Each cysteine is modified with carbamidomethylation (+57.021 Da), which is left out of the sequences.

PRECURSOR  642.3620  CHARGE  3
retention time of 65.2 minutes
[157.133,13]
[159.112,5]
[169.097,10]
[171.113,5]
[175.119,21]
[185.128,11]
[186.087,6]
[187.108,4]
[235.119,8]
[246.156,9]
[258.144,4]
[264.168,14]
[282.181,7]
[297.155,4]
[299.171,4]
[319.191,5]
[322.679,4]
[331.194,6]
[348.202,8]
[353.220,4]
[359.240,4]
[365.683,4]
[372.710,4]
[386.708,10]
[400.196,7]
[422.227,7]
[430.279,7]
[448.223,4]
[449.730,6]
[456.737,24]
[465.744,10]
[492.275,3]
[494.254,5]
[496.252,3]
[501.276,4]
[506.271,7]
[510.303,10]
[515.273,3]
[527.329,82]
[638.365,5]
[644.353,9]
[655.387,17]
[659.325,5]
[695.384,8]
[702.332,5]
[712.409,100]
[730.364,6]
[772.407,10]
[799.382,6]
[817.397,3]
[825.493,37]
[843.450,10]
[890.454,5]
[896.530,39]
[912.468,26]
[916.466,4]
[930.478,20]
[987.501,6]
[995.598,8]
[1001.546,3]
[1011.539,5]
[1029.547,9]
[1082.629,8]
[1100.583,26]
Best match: IPHPAQQASVALGQPAIAR [secure]
PTMs: none | Molecular formula: C85H141N27O24 | Precursor mass error: -0.1 ppm | Source protein: Peptidase M16-like protein (Probable peptidase signal peptide protein) (Rmet_0283, Q1LRQ7) | Residues: 274-292
Assigned peaks: [(175.119, "y(1)+ +R"), (246.156, "y(2)+ +A"), (359.240, "y(3)+ +I"), (430.279, "y(4)+ +A"), (527.329, "y(5)+ +P"), (264.168, "y(5)++"), (655.387, "y(6)+ +Q"), (712.409, "y(7)+ +G"), (825.493, "y(8)+ +L"), (896.530, "y(9)+ +A"), (995.598, "y(10)+ +V"), (1082.629, "y(11)+ +S"), (348.202, "b(3)+ +IPH"), (644.353, "b(6)+ +PAQ"), (322.679, "b(6)++"), (772.407, "b(7)+ +Q"), (386.708, "b(7)++"), (843.450, "b(8)+ +A"), (422.227, "b(8)++"), (930.478, "b(9)+ +S"), (465.744, "b(9)++"), (1029.547, "b(10)+ +V"), (515.273, "b(10)++"), (1100.583, "b(11)+ +A"), (510.303, "y(5)-NH3+"), (638.365, "y(6)-NH3+"), (695.384, "y(7)-NH3+"), (912.468, "b(9)-H2O+"), (456.737, "b(9)-H2O++"), (1011.539, "b(10)-H2O+"), (506.271, "b(10)-H2O++"), (1001.546, "a(10)+"), (157.133, "internal AL-CO"), (159.112, "internal SV-CO"), (169.097, "internal PA"), (171.113, "internal VA"), (185.128, "internal AL"), (186.087, "internal GQ"), (187.108, "internal SV"), (235.119, "internal PH"), (258.144, "internal ASV"), (282.181, "internal PAI"), (297.155, "internal PAQ"), (299.171, "internal LGQ"), (353.220, "internal PAIA"), (496.252, "internal PAQQA"), (659.325, "internal PHPAQQ")]

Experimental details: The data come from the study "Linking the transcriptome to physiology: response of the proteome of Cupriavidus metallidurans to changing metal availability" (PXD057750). The origin of the sample is Cupriavidus metallidurans CH34. Ultrasonication, ultracentrifugation into soluble and membrane fractions, SP3 digestion with trypsin/Lys-C, C18 cleanup; 180 min nanoLC gradient, Orbitrap Exploris 480 with FAIMS, label-free. The digest was prepared with trypsin. The fragmentation method was HCD, and the measurements were made on Orbitrap Exploris 480.